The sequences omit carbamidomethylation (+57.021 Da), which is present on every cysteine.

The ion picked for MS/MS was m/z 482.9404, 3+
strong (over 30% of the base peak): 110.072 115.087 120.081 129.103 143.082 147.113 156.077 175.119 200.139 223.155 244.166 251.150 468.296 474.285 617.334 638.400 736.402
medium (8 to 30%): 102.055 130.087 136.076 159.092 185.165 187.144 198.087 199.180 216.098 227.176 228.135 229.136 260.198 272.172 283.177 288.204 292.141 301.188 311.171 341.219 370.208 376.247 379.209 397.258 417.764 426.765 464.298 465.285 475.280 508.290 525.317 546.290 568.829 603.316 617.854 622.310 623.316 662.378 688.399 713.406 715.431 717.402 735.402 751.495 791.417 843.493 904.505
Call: KIDSVLEGHPVPR
Estimated probability: 0.98
Close rivals: none in contention
Formula: C64H107N19O19; Error: +0.2 ppm; Bond coverage: 7 of 12; Observed mass: 1445.799 Da; Residues whose order the peaks leave open: K1-I2, D3-V5, G8-H9, P10-V11
Matched peaks: {"imm(E)": 102.055, "imm(H)": 110.072, "y1": 175.119, "y2": 272.172, "y4": 468.296, "y11^2": 603.316, "y6": 662.378, "y7": 791.417, "y8": 904.505}

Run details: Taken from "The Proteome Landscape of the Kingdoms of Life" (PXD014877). Recorded for this sample: organism: Gallus gallus; fraction: high-pH fraction 7. For digestion, trypsin was used. The peptide ions were fragmented by HCD; the mass spectrometer was Q Exactive.